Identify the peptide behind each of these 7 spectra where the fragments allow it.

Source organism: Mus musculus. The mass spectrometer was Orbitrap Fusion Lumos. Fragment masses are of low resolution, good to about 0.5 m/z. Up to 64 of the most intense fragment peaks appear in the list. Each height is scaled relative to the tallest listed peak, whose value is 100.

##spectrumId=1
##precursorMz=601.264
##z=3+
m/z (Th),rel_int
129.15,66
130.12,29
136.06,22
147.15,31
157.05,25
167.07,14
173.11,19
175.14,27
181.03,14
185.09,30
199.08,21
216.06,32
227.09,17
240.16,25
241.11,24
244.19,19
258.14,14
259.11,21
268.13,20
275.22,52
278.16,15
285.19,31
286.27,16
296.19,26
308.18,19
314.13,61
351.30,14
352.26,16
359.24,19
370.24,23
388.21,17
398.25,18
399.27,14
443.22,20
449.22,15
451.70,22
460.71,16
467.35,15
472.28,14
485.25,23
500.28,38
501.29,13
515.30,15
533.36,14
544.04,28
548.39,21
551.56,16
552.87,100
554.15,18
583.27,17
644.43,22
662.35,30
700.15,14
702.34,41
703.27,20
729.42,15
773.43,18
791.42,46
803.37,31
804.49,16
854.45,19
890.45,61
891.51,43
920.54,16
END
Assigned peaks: no ion series assigned
Candidate: unidentified
Precursor neutral mass: 1800.770 Da

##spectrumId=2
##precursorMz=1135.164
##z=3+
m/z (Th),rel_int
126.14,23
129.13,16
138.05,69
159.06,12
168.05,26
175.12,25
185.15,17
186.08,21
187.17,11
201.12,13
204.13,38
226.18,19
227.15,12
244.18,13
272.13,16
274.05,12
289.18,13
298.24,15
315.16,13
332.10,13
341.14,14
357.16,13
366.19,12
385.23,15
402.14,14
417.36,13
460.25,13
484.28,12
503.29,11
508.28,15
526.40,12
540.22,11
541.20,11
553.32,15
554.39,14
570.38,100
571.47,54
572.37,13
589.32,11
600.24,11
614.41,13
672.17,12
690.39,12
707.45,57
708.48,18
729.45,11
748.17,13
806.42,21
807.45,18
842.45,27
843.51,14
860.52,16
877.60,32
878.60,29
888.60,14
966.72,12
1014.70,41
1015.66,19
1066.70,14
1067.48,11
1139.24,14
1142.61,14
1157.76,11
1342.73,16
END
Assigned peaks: 175.12: y1+ +R, 289.18: y2+ +N, 570.38: y5+ +PAL, 707.45: y6+ +H, 806.42: y7+ +V, 877.60: y8+ +A, 1014.70: y9+ +H, 1142.61: y10+ +Q, 1342.73: y12+ +SL, 672.17: y12++, 729.45: y13++ +D, 966.72: y17++, 159.06: b2+ +GT, 508.28: b5+ +FSD, 385.23: y3-NH3+, 553.32: y5-NH3+, 690.39: y6-NH3+, 860.52: y8-NH3+ or b8-H2O+, 708.48: y6+ isotope, 1015.66: y9+ isotope
Candidate: GTFSDQELDAQS[+79.9663]LDDEDDSLQHAVHPALNR, probability 0.55 / GTFS[+79.9663]DQELDAQSLDDEDDSLQHAVHPALNR, probability 0.40
Source protein: SLAIN motif-containing protein 2 (Slain2, Q8CI08); Precursor neutral mass: 3402.470 Da

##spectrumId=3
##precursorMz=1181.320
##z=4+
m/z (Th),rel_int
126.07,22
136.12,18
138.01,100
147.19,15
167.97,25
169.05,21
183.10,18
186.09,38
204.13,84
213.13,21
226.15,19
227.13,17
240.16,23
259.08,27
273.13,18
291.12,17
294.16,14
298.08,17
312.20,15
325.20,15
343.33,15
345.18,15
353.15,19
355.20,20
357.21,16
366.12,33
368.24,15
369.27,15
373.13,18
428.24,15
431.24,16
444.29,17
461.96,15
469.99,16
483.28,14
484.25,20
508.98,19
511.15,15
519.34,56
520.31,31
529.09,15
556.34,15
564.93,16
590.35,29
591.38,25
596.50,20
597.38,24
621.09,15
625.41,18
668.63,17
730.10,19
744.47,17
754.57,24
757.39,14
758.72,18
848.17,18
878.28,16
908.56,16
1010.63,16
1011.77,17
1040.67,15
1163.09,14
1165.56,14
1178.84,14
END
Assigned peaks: no ion series assigned
Candidate: unknown
Precursor neutral mass: 4721.251 Da

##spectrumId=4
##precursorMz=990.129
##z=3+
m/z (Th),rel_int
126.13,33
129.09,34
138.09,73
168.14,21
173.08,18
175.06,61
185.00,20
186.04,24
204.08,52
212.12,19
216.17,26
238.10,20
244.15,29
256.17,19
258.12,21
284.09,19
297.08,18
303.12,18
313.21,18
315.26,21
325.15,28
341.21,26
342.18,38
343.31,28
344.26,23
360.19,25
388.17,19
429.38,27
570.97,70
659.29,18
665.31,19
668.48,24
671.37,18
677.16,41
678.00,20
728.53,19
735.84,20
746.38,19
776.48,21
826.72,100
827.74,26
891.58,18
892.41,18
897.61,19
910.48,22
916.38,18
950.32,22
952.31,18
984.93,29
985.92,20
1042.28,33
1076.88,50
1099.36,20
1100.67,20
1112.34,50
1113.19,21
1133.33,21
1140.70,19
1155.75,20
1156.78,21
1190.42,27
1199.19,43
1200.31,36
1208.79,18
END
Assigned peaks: no ion series assigned
Candidate: unknown
Precursor neutral mass: 2967.365 Da

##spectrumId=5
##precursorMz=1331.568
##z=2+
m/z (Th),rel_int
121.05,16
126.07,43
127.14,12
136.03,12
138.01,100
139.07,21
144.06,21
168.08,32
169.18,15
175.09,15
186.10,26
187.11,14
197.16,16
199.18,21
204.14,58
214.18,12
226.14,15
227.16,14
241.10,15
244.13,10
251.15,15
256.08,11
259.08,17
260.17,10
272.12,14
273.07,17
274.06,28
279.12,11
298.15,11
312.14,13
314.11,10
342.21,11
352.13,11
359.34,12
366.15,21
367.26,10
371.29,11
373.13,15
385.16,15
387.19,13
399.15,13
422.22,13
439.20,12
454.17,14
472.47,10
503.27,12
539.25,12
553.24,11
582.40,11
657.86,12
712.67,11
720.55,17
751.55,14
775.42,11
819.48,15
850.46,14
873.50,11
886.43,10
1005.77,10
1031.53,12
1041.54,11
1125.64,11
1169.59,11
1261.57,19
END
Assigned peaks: no ion series assigned
Candidate: no confident match
Precursor neutral mass: 2661.121 Da

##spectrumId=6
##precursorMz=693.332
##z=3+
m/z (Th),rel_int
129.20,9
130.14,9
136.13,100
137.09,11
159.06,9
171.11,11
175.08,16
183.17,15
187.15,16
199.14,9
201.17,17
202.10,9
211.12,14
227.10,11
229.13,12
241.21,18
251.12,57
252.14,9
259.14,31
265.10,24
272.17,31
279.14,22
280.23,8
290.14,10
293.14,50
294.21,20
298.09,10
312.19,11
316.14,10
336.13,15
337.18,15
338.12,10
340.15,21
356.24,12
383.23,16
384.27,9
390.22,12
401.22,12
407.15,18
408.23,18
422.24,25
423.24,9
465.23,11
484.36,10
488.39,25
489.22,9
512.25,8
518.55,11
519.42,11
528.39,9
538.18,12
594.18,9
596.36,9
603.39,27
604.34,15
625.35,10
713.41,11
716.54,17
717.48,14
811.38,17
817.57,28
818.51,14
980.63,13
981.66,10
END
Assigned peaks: 175.08: y1+ +R, 401.22: y3+ +IL, 201.17: y3++, 488.39: y4+ +S, 603.39: y5+ +D, 716.54: y6+ +L, 817.57: y7+ +T, 980.63: y8+ +Y, 512.25: b4+, 625.35: b5+ +I, 811.38: b7+ +AD, 407.15: b3-H2O+, 713.41: b7-H3PO4+, 129.20: a1+, 136.13: imm(Y), 489.22: y4+ isotope, 818.51: y7+ isotope, 981.66: y8+ isotope
Candidate: RT[+79.9663]SSIADEGTYTLDSILR, probability 0.40 / RTS[+79.9663]SIADEGTYTLDSILR, probability 0.35 / RTSS[+79.9663]IADEGTYTLDSILR, probability 0.20
Source protein: Unconventional myosin-Va (Myo5a, Q99104); Precursor neutral mass: 2076.974 Da

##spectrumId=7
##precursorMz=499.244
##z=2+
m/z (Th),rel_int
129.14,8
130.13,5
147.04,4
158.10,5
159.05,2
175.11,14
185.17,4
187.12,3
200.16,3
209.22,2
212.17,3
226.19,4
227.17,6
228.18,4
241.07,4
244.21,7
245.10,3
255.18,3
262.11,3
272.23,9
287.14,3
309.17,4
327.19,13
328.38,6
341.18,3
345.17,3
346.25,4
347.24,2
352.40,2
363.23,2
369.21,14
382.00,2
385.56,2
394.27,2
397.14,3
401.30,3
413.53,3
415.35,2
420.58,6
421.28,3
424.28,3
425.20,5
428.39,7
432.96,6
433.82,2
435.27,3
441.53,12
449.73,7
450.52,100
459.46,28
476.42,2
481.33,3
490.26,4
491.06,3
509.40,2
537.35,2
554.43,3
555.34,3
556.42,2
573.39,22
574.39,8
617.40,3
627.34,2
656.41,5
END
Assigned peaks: 175.11: y1+ +R, 262.11: y2+ +S, 476.42: y4+ +LT, 573.39: y5+ +P, 425.20: b3+ +SRT[+79.9663], 656.41: y6-H3PO4+, 226.19: b2-H2O+, 227.17: b2-NH3+, 327.19: b3-H3PO4+, 424.28: b4-H3PO4+, 537.35: b5-H3PO4+, 617.40: b5-H2O+, 450.52: precursor-H3PO4++, 574.39: y5+ isotope
Candidate: SRT[+79.9663]PLTSR, probability 0.99
Matched intensity: 46%; Backbone bonds with an ion: 4 of 7; Source protein: Serine/arginine repetitive matrix protein 2 (Srrm2, Q8BTI8); Precursor neutral mass: 996.473 Da